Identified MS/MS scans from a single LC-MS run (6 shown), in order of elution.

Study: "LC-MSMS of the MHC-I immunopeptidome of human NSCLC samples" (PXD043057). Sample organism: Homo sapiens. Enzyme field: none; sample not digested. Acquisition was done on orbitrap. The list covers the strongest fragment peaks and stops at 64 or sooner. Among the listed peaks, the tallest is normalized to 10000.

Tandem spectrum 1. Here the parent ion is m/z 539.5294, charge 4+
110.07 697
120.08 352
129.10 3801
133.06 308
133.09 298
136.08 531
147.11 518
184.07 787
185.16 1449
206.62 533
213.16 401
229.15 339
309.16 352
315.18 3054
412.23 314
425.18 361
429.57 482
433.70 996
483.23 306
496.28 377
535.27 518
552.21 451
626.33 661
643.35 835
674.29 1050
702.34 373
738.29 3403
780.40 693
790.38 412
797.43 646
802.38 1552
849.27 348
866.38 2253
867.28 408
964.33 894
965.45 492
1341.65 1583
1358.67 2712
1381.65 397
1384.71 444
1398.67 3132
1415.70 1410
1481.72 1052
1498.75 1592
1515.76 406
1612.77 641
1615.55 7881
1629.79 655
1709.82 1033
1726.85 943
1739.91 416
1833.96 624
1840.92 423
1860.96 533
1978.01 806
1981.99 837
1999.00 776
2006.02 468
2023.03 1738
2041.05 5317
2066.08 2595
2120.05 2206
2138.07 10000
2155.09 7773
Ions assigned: {"133.06": "y1", "643.35": "y6", "797.43": "y8", "1840.92": "y17", "1999.00": "y19", "315.18": "b3", "412.23": "b4", "206.62": "b4++", "1358.67": "b12", "1415.70": "b13", "2023.03": "b19", "626.33": "y6-NH3", "780.40": "y8-NH3", "1498.75": "y14-NH3", "1629.79": "y15-NH3", "1726.85": "y16-NH3", "1341.65": "b12-NH3", "1398.67": "b13-NH3", "1860.96": "b17-H2O", "2006.02": "b19-NH3", "535.27": "prec-NH3++++", "2155.09": "prec", "120.08": "Imm-F"}
Likeliest peptide: RTGPPMGSRFRDGPPLRGSN
Estimated confidence: high, 90%
Elemental formula: C90H147N33O27S; Calculated monoisotopic mass: 2154.0865 Da; Cleavages seen: 7 of 19; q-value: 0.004

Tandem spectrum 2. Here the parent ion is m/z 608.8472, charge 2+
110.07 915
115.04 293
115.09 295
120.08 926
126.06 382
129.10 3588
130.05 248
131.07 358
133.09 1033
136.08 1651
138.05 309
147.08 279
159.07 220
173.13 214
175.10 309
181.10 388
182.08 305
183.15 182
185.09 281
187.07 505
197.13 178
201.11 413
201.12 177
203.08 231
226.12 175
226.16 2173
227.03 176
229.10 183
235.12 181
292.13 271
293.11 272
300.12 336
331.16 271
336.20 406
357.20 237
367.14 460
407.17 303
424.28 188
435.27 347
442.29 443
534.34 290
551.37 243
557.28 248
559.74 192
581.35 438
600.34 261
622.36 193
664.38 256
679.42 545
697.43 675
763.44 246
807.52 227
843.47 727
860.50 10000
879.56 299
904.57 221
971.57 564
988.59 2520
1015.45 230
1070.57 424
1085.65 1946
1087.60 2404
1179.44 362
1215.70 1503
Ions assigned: {"182.08": "y1", "664.38": "y5", "763.44": "y6", "860.50": "y7", "988.59": "y8", "1085.65": "y9", "229.10": "b2", "357.20": "b3", "292.13": "y2-H2O", "293.11": "y2-NH3", "843.47": "y7-NH3", "971.57": "y8-NH3", "201.11": "a2", "600.34": "prec-NH3++", "197.13": "internal PV", "226.16": "internal PK", "551.37": "internal PVRVV", "679.42": "internal PVRVVQ", "136.08": "Imm-Y"}
Likeliest peptide: MPKPVRVVQY
Estimated confidence: very high, 99%
Elemental formula: C56H93N15O13S; Calculated monoisotopic mass: 1215.6798 Da; Cleavages seen: 6 of 9; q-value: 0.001

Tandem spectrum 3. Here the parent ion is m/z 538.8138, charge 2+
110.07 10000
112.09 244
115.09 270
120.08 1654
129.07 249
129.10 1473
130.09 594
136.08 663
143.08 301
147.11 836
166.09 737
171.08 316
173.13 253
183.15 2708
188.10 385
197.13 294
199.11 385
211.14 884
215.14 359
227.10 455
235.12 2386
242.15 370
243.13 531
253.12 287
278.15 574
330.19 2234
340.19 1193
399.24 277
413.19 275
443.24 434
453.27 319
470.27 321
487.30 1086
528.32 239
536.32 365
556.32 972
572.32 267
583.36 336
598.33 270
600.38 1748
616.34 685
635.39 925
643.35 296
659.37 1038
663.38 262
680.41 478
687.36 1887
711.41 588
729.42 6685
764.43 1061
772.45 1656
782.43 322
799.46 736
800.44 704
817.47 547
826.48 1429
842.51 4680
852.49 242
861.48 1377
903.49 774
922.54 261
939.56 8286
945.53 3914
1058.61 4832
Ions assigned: {"487.30": "y4", "600.38": "y5", "729.42": "y6", "842.51": "y7", "939.56": "y8", "235.12": "b2", "817.47": "b7", "945.53": "b8", "242.15": "y2-H2O", "243.13": "y2-NH3", "399.24": "y3-NH3", "470.27": "y4-NH3", "583.36": "y5-NH3", "711.41": "y6-H2O", "922.54": "y8-NH3", "330.19": "b3-H2O", "572.32": "b5-H2O", "643.35": "b6-H2O", "799.46": "b7-H2O", "800.44": "b7-NH3", "183.15": "internal PI-CO", "211.14": "internal PI", "340.19": "internal PIE", "453.27": "internal PIEI", "680.41": "internal PIEIAR", "110.07": "Imm-H", "112.09": "Imm-R-NH3"}
Likeliest peptide: HPIEIARQL
Estimated confidence: very high, 99%
Elemental formula: C48H81N15O13; Calculated monoisotopic mass: 1075.6138 Da; Cleavages seen: 7 of 8; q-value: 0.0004

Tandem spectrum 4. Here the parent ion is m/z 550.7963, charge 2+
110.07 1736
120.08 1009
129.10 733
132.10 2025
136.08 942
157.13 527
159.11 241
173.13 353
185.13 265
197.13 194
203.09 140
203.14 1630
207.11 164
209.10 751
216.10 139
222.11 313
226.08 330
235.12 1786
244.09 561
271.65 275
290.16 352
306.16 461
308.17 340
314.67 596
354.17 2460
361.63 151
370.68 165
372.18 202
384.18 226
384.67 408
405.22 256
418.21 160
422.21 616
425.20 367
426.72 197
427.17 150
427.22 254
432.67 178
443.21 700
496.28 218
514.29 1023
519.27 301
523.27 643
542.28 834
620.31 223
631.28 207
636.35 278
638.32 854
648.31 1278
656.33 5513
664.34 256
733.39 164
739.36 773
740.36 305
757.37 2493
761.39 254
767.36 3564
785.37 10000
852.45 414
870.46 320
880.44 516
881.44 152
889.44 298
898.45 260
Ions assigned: {"132.10": "y1", "203.14": "y2", "235.12": "b2", "372.18": "b3", "443.21": "b4", "542.28": "b5", "271.65": "b5++", "656.33": "b6", "785.37": "b7", "898.45": "b8", "185.13": "y2-H2O", "354.17": "b3-H2O", "425.20": "b4-H2O", "638.32": "b6-H2O", "767.36": "b7-H2O", "384.18": "b7-H2O++", "384.67": "b7-NH3++", "880.44": "b8-H2O", "514.29": "a5", "757.37": "a7", "870.46": "a8", "209.10": "internal HA", "216.10": "internal NE-CO", "226.08": "internal NE-H2O", "244.09": "internal NE", "306.16": "internal PHA", "308.17": "internal HAV", "405.22": "internal PHAV", "422.21": "internal HAVN", "519.27": "internal PHAVN", "648.31": "internal PHAVNE", "110.07": "Imm-H"}
Likeliest peptide: HPHAVNEIAL
Estimated confidence: very high, 99%
Elemental formula: C49H77N15O14; Calculated monoisotopic mass: 1099.5774 Da; Cleavages seen: 8 of 9; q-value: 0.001

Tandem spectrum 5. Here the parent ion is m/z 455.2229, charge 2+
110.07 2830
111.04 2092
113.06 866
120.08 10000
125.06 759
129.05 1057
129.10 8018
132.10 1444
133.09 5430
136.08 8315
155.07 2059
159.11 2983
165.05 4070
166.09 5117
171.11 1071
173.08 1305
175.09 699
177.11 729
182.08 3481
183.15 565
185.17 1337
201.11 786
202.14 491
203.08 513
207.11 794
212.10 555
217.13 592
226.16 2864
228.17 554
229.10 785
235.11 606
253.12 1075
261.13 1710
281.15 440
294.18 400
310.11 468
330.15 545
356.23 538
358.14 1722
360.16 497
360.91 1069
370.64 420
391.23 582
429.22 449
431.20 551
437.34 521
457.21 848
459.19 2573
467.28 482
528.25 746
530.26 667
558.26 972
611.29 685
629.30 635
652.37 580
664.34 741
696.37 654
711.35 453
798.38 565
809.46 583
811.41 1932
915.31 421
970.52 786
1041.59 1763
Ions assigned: {"182.08": "y1", "281.15": "y2", "330.15": "b3", "459.19": "b4", "558.26": "b5", "629.30": "b6", "611.29": "b6-H2O", "171.11": "a2", "431.20": "a4", "530.26": "a5", "136.08": "Imm-Y"}
Likeliest peptide: TPMEVAVY
Estimated confidence: very high, 99%
Elemental formula: C41H64N8O13S; Calculated monoisotopic mass: 908.4314 Da; Cleavages seen: 5 of 7; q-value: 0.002

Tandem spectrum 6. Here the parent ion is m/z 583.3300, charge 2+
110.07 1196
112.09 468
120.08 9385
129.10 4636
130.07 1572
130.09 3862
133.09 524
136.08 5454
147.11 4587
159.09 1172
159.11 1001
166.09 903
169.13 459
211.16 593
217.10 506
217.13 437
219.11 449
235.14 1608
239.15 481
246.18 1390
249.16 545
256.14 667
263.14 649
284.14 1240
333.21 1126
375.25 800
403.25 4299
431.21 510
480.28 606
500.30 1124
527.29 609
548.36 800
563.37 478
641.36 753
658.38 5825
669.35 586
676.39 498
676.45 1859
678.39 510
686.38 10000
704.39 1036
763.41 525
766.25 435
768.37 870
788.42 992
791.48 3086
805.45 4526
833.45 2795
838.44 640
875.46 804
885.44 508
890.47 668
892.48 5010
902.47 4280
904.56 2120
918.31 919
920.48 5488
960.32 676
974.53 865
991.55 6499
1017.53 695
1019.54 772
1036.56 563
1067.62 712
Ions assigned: {"147.11": "y1", "246.18": "y2", "333.21": "y3", "480.28": "y4", "763.41": "y6", "403.25": "b3", "500.30": "b4", "686.38": "b5", "833.45": "b6", "920.48": "b7", "1019.54": "b8", "129.10": "y1-H2O", "130.09": "y1-NH3", "239.15": "b2-NH3", "669.35": "b5-NH3", "902.47": "b7-H2O", "375.25": "a3", "658.38": "a5", "805.45": "a6", "892.48": "a7", "991.55": "a8", "256.14": "internal PW-CO", "284.14": "internal PW", "431.21": "internal FPW", "112.09": "Imm-R-NH3", "120.08": "Imm-F", "159.09": "Imm-W"}
Likeliest peptide: RVFPWFSVK
Estimated confidence: very high, 99%
Elemental formula: C59H84N14O11; Calculated monoisotopic mass: 1164.6444 Da; Cleavages seen: 6 of 8; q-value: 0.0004